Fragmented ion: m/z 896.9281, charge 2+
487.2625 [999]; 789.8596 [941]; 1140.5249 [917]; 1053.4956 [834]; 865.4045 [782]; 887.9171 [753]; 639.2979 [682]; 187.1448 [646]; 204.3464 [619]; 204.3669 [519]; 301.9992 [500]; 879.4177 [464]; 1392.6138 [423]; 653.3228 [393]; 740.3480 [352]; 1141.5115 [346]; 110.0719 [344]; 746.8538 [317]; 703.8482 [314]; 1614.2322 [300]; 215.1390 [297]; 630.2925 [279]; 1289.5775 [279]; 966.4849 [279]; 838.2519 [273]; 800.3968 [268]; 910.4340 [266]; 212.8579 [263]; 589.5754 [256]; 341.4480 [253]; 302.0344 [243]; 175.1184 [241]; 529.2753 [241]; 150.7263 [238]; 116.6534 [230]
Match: TISVDHSSTGASYPSQR - very strong
Molecular formula: C74H117N23O29 | Theoretical neutral mass: 1791.8388 Da | Explained intensity: 55% | Backbone bonds with an ion: 7 of 16 | Protein's organism: Homo sapiens | Precursor neutral mass: 1791.842 Da
Explained peaks: H immonium at 110.0719; y(1) at 175.1184; a(2) at 187.1448; b(2) at 215.1390; y(4) at 487.2625; y(12)-H2O(2+) at 630.2925; y(12)(2+) at 639.2979; b(6) at 653.3228; b(7) at 740.3480; y(15)(2+) at 789.8596; precursor-H2O(2+) at 887.9171; b(9)-H2O at 910.4340; y(10) at 1053.4956; y(11) at 1140.5249; y(13) at 1392.6138

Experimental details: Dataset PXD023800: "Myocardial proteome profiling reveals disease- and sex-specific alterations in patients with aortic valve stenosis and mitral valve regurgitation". Species of origin: Homo sapiens. Enzyme used for proteolysis: trypsin. Precursors were fragmented using HCD.